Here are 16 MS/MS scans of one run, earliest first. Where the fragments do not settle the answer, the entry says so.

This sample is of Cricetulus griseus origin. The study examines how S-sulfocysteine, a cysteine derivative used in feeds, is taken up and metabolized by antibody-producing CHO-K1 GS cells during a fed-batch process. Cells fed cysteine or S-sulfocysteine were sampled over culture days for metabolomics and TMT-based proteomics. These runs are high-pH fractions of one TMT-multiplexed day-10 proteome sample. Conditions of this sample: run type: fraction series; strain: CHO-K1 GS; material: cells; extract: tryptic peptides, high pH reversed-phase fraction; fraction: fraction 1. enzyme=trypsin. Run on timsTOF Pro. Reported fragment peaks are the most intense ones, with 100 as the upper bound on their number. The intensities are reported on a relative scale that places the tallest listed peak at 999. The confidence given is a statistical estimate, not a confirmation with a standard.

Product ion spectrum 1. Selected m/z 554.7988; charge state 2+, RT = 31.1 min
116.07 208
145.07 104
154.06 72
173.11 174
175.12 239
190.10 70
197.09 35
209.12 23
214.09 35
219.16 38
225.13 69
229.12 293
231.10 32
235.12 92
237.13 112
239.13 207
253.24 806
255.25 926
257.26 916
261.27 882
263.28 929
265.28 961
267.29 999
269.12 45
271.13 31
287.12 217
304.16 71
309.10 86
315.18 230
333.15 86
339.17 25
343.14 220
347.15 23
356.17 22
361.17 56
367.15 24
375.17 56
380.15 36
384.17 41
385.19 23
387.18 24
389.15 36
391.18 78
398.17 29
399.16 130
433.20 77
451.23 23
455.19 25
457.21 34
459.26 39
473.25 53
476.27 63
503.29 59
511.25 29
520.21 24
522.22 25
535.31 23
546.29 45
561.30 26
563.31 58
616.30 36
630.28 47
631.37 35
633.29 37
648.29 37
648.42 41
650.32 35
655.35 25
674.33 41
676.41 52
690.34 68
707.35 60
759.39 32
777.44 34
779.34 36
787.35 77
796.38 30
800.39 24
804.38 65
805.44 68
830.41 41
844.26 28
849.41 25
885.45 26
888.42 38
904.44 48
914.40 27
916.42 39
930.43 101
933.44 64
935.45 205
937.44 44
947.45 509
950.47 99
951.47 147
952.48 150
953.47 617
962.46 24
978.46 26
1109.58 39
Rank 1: [+304.2071]-NGSIEER
Estimated probability: 70%
Close rivals: [+304.2071]-NGSLEER - 20%
Fragment ions (first sequence): 175.12 is y1; 304.16 is y2; 433.20 is y3; 546.29 is y4; 690.34 is y6; 563.31 is b3; 805.44 is b5; 535.31 is a3; 777.44 is a5

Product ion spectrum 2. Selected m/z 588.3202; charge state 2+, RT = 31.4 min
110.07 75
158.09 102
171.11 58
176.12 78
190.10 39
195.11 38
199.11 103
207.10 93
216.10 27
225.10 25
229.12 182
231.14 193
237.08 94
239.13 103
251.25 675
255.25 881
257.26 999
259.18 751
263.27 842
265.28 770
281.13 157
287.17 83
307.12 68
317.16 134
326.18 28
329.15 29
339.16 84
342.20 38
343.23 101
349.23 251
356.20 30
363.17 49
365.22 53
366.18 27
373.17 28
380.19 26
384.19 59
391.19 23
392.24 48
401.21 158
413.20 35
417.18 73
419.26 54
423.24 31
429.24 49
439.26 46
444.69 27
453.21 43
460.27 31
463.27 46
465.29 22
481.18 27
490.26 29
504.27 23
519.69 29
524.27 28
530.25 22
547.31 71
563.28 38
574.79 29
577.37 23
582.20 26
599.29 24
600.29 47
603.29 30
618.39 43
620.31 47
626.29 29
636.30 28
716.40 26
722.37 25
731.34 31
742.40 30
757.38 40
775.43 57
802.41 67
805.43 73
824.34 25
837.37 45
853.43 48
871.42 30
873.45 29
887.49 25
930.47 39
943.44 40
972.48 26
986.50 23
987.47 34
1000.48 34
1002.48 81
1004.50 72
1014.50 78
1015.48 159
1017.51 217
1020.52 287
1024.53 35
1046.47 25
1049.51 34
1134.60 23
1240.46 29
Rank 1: [+304.2071]-NQVEPER
Estimated probability: 90%
Precursor error: -0.7 ppm | Bonds covered: 4 of 6 | Residues whose order the peaks leave open: P5-R7
Fragment ions: 401.21 is y3; 530.25 is y4; 757.38 is y6; 419.26 is b1; 547.31 is b2; 775.43 is b4; 158.09 is y1-NH3; 384.19 is y3-NH3; 618.39 is a3

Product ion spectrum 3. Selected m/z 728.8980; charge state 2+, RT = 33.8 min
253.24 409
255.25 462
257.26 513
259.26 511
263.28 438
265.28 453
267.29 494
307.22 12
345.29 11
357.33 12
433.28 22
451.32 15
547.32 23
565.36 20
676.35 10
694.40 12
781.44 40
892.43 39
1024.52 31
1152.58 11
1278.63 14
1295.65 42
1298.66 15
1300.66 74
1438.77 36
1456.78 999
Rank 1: [+304.2071]-QNESENK[+304.2071]
Estimated probability: 90%
Precursor error: -0.0 ppm | Bonds covered: 6 of 6 | Residues whose order the peaks leave open: none
Fragment ions: 451.32 is y1; 565.36 is y2; 694.40 is y3; 781.44 is y4; 1024.52 is y6; 433.28 is b1; 547.32 is b2; 676.35 is b3; 892.43 is b5; 1456.78 is p

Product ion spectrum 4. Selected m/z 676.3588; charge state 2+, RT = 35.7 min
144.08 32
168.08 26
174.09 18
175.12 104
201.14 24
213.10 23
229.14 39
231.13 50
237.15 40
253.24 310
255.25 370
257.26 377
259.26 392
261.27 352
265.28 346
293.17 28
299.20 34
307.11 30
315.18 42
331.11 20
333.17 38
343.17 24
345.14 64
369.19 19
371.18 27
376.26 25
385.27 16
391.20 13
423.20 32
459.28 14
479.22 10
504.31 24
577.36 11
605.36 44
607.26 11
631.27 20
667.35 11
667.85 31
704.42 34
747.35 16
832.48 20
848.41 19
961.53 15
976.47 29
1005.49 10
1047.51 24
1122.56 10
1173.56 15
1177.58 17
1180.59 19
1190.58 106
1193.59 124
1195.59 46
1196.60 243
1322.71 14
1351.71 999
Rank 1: [+304.2071]-AQTVQESER
Estimated probability: 90%
Precursor error: -2.5 ppm | Bonds covered: 7 of 8 | Residues whose order the peaks leave open: S7-E8
Fragment ions: 175.12 is y1; 391.20 is y3; 747.35 is y6; 848.41 is y7; 976.47 is y8; 376.26 is b1; 504.31 is b2; 605.36 is b3; 704.42 is b4; 832.48 is b5; 961.53 is b6; 1177.58 is b8; 631.27 is y5-NH3; 577.36 is a3; 667.35 is p-H2O 2+; 667.85 is p-NH3 2+; 1351.71 is p

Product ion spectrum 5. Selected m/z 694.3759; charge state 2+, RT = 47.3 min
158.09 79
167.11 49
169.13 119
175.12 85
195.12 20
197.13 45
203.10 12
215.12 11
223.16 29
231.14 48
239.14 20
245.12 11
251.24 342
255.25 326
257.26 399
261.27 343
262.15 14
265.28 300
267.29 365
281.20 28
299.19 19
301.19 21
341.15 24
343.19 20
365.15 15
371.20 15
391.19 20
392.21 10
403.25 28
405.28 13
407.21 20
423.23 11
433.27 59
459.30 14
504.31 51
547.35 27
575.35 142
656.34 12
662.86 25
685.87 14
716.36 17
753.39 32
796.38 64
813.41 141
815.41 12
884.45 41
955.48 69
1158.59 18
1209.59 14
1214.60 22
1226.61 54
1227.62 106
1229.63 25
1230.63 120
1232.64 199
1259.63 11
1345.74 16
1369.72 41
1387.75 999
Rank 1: [+304.2071]-QAAPPVEESR
Estimated probability: 99%
Precursor error: -4.0 ppm | Bonds covered: 7 of 9 | Residues whose order the peaks leave open: P5-E7
Fragment ions: 175.12 is y1; 262.15 is y2; 391.19 is y3; 716.36 is y6; 813.41 is y7; 407.21 is y7 2+; 884.45 is y8; 955.48 is y9; 433.27 is b1; 504.31 is b2; 575.35 is b3; 158.09 is y1-NH3; 245.12 is y2-NH3; 796.38 is y7-NH3; 405.28 is a1; 547.35 is a3; 685.87 is p-NH3 2+; 1387.75 is p

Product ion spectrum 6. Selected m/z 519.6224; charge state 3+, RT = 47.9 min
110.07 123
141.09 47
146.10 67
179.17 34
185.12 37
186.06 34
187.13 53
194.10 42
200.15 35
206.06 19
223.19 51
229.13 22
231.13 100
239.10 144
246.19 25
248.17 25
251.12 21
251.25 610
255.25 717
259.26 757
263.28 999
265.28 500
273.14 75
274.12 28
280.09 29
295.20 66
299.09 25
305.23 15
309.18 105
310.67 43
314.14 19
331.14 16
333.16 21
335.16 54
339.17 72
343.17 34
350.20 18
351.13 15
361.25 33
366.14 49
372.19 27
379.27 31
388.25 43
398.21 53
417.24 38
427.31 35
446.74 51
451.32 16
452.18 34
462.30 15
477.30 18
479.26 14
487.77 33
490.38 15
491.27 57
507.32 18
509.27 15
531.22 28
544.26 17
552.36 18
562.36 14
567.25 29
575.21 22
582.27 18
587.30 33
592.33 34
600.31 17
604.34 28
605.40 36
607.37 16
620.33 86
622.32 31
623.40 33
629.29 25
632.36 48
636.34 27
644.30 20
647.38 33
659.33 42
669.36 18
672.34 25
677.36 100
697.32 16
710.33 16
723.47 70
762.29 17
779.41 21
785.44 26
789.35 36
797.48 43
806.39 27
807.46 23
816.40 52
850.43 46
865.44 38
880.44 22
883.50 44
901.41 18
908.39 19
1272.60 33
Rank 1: [+304.2071]-GEEGEAGATK[+304.2071]
Estimated probability: 90%
Precursor error: +7.4 ppm | Bonds covered: 6 of 9 | Residues whose order the peaks leave open: G1-E2, G4-E5, A6-G7
Fragment ions: 451.32 is y1; 552.36 is y2; 623.40 is y3; 491.27 is b2; 620.33 is b3; 806.39 is b5; 605.40 is y3-H2O; 659.33 is b4-H2O; 592.33 is a3

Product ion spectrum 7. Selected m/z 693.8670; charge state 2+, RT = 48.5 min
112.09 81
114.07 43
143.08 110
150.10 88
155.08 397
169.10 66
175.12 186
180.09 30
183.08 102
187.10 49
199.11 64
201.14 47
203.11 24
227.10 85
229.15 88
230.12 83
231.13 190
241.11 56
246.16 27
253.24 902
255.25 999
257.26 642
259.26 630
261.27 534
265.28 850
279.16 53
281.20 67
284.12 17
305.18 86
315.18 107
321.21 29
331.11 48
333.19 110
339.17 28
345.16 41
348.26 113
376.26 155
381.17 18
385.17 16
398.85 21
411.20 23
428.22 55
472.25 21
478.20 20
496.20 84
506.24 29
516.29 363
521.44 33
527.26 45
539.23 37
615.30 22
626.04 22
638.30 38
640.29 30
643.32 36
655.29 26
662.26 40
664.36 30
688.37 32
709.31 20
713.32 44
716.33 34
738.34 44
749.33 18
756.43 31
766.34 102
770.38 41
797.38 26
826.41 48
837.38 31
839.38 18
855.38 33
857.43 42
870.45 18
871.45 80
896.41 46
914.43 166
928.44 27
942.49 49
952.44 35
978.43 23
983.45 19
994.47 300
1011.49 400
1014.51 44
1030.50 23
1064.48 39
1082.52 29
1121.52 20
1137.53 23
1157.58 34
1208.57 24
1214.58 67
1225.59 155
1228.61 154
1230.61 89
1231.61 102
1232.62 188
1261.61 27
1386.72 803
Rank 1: [+304.2071]-APGPEDAAQAR
Estimated probability: 99%
Precursor error: -2.1 ppm | Bonds covered: 6 of 10 | Residues whose order the peaks leave open: G3-E5, A8-Q9, A10-R11
Fragment ions: 246.16 is y2; 516.29 is y5; 914.43 is y9; 1011.49 is y10; 506.24 is y10 2+; 376.26 is b1; 756.43 is b5; 871.45 is b6; 942.49 is b7; 428.22 is y4-NH3; 896.41 is y9-H2O; 994.47 is y10-NH3; 348.26 is a1; 112.09 is immonium R-NH3

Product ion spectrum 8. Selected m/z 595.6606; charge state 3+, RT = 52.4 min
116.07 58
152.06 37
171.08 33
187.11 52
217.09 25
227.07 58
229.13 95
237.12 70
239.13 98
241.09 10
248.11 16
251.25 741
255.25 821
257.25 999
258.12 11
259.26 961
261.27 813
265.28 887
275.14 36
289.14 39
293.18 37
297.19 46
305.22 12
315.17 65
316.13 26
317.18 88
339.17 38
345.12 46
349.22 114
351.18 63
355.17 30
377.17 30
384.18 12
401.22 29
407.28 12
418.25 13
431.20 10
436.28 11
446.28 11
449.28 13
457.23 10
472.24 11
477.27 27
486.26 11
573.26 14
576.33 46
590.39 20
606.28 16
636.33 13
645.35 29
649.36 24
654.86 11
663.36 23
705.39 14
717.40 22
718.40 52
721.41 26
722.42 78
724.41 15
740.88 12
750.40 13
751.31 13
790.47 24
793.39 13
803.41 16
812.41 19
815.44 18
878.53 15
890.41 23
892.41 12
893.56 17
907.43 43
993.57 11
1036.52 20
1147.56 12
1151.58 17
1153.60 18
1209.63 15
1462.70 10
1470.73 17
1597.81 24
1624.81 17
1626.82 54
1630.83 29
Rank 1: [+304.2071]-GDVSEDAAEK[+304.2071]R
Estimated probability: 90%
Precursor error: +2.1 ppm | Bonds covered: 5 of 10 | Residues whose order the peaks leave open: G1-D2, A7-R11
Fragment ions: 878.53 is y5; 993.57 is y6; 1209.63 is y8; 654.86 is y9 2+; 477.27 is b2; 576.33 is b3; 663.36 is b4; 907.43 is b6; 590.39 is y2-NH3; 790.47 is y4-NH3; 645.35 is b4-H2O

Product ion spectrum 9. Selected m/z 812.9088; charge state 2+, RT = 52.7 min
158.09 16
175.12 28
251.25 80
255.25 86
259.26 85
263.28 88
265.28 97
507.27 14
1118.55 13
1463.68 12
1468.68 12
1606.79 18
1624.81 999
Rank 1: [+304.2071]-SDGNALTQEETR
Estimated probability: 60%
Close rivals: anything else - 40%
Fragment ions: 175.12 is y1; 1118.55 is y10; 507.27 is b2; 158.09 is y1-NH3; 1624.81 is p

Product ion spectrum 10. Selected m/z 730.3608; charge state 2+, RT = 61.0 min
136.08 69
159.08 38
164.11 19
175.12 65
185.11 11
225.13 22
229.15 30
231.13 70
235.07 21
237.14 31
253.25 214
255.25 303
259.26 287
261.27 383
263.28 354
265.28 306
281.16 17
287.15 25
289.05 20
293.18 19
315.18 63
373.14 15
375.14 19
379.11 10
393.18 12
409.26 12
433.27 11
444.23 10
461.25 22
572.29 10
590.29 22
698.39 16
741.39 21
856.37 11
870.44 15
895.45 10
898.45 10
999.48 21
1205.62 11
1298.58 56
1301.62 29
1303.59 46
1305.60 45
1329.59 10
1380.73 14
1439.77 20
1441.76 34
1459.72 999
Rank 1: [+304.2071]-C[+57.0215]YLEEQGTR
Estimated probability: 90%
Precursor error: -1.9 ppm | Bonds covered: 4 of 8 | Residues whose order the peaks leave open: C1-L3, Q6-T8
Fragment ions: 175.12 is y1; 461.25 is y4; 231.13 is y4 2+; 590.29 is y5; 741.39 is b3; 870.44 is b4; 999.48 is b5; 315.18 is y3-H2O; 444.23 is y4-NH3; 1459.72 is p; 136.08 is immonium Y

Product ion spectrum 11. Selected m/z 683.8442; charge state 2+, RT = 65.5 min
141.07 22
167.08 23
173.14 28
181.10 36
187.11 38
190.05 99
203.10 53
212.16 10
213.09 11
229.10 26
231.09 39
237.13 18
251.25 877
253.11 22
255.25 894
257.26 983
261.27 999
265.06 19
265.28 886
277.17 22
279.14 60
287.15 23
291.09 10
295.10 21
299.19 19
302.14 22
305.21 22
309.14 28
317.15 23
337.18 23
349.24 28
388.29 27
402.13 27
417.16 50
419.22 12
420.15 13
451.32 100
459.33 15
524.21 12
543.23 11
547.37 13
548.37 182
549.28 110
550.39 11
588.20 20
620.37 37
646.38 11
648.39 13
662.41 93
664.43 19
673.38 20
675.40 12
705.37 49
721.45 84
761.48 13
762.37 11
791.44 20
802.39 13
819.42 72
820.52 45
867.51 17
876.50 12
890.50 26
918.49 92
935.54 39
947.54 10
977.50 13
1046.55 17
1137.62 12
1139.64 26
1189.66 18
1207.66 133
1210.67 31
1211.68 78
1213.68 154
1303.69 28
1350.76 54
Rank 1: [+42.0106]-M[+15.9949]TEADVNPK[+304.2071]
Estimated probability: 90%
Precursor error: -2.4 ppm | Bonds covered: 7 of 8 | Residues whose order the peaks leave open: T2-E3
Fragment ions: 451.32 is y1; 548.37 is y2; 662.41 is y3; 761.48 is y4; 876.50 is y5; 947.54 is y6; 190.05 is b1; 420.15 is b3; 402.13 is b3-H2O; 588.20 is b5-H2O; 305.21 is intact tag

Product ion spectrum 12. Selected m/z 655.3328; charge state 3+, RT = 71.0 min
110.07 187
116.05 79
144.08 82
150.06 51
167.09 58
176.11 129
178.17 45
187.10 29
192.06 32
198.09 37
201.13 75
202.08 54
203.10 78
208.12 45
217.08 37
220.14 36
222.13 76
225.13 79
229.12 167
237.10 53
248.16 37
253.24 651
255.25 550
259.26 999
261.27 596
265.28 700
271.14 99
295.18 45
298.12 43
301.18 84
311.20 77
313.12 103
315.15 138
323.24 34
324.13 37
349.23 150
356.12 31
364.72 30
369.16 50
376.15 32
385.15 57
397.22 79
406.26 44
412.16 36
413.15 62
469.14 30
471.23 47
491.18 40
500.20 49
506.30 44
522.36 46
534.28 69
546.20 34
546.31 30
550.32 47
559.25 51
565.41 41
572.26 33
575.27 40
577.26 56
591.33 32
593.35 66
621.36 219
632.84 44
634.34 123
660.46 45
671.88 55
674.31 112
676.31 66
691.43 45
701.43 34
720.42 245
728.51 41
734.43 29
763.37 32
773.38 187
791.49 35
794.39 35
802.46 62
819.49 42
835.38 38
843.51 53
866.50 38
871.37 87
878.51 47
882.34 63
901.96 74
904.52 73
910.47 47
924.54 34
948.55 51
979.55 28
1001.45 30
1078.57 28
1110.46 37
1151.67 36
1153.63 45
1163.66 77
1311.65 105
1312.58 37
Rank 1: [+304.2071]-TSQVVEQDVPEGTDR
Estimated probability: 90%
Precursor error: -2.7 ppm | Bonds covered: 7 of 14 | Residues whose order the peaks leave open: S2-Q3, E6-D8, E11-R15
Fragment ions: 577.26 is y5; 674.31 is y6; 773.38 is y7; 406.26 is b1; 621.36 is b3; 720.42 is b4; 819.49 is b5; 559.25 is y5-H2O

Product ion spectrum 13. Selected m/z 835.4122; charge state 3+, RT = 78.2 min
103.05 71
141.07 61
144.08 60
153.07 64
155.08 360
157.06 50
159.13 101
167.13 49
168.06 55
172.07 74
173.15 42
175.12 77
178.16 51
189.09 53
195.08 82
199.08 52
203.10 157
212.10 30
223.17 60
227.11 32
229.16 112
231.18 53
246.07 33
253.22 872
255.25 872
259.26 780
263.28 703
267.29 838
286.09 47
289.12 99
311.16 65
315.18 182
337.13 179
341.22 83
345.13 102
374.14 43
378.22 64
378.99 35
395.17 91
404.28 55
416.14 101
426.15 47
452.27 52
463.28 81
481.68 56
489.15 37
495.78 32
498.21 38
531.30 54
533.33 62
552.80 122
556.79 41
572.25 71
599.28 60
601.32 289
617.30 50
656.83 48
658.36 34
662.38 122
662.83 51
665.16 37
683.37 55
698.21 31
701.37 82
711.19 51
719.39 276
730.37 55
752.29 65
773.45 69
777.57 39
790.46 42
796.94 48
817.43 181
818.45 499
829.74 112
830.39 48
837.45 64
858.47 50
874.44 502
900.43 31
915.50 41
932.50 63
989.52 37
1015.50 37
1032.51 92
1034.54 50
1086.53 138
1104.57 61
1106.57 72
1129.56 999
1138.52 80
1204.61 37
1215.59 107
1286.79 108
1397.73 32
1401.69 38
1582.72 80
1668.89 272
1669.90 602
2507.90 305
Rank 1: [+304.2071]-VEEGVGGGDEAAPGTGSEAGAVAGR
Estimated probability: 99%
Precursor error: +1.5 ppm | Bonds covered: 14 of 24 | Residues whose order the peaks leave open: E10-A12, G14-T15, E18-G24
Fragment ions: 175.12 is y1; 730.37 is y8; 817.43 is y9; 874.44 is y10; 1032.51 is y12; 1129.56 is y13; 404.28 is b1; 533.33 is b2; 662.38 is b3; 719.39 is b4; 818.45 is b5; 932.50 is b7; 989.52 is b8; 1104.57 is b9; 1015.50 is y12-NH3; 701.37 is b4-H2O; 1086.53 is b9-H2O; 1215.59 is b10-H2O; 790.46 is a5; 829.74 is p-NH3 3+; 172.07 is internal-GGG

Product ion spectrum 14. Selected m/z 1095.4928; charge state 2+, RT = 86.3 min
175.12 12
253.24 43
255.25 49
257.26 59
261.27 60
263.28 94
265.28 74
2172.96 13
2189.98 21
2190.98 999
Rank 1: [+304.2071]-TDDYLDQPC[+57.0215]C[+57.0215]DTINR
Estimated probability: 60%
Close rivals: anything else - 40%
Fragment ions: 175.12 is y1; 2189.98 is p

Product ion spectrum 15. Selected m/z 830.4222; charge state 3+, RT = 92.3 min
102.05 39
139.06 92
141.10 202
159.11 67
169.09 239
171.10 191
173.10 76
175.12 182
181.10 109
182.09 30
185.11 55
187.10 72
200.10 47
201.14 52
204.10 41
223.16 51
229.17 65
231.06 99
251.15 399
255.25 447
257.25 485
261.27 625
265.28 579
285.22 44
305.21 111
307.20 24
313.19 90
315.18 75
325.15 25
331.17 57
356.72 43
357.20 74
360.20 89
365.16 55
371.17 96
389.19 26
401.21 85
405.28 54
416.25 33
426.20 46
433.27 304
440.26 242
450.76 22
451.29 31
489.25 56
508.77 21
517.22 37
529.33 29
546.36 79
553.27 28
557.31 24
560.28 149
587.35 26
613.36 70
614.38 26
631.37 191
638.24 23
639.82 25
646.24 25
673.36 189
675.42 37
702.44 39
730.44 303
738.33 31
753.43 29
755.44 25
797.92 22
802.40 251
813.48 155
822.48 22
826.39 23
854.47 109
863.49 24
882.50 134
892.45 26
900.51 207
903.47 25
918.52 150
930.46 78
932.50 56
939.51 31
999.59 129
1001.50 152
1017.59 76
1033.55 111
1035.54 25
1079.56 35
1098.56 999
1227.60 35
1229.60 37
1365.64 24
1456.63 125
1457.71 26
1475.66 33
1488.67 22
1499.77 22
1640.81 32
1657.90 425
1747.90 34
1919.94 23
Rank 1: [+304.2071]-QLQEETPSDGVM[+15.9949]TEALPPAR
Estimated probability: 90%
Precursor error: +0.3 ppm | Bonds covered: 9 of 19 | Residues whose order the peaks leave open: Q3-E5, P7-V11, E14-L16, P17-A19
Fragment ions: 175.12 is y1; 440.26 is y4; 753.43 is y7; 854.47 is y8; 1001.50 is y9; 433.27 is b1; 546.36 is b2; 932.50 is b5; 1033.55 is b6; 529.33 is b2-NH3; 405.28 is a1; 102.05 is immonium E; 305.21 is intact tag
Probably co-isolated: [+304.2071]-QPTVTSVC[+57.0215]SEPAQELAEGQR/3 at m/z 831.09, with 360.20 is y3; 631.37 is b3; 673.36 is y6; 730.44 is b4; 802.40 is y7; 918.52 is b6; 930.46 is y8; 1017.59 is b7; 1098.56 is y10; 1227.60 is y11

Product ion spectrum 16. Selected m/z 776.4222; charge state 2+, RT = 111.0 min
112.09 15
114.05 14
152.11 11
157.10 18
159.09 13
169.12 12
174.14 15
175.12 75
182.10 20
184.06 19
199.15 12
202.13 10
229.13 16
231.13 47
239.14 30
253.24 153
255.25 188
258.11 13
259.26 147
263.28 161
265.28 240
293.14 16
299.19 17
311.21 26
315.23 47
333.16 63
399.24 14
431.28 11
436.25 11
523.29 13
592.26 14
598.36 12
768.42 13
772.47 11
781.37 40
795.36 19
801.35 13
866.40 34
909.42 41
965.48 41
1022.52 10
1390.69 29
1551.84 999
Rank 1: [+304.2071]-MSEEQLIELR
Estimated probability: 90%
Precursor error: -0.0 ppm | Bonds covered: 6 of 9 | Residues whose order the peaks leave open: I7-L9
Fragment ions: 175.12 is y1; 436.25 is b1; 523.29 is b2; 781.37 is b4; 909.42 is b5; 1022.52 is b6; 399.24 is y3-H2O; 1551.84 is p; 112.09 is immonium R-NH3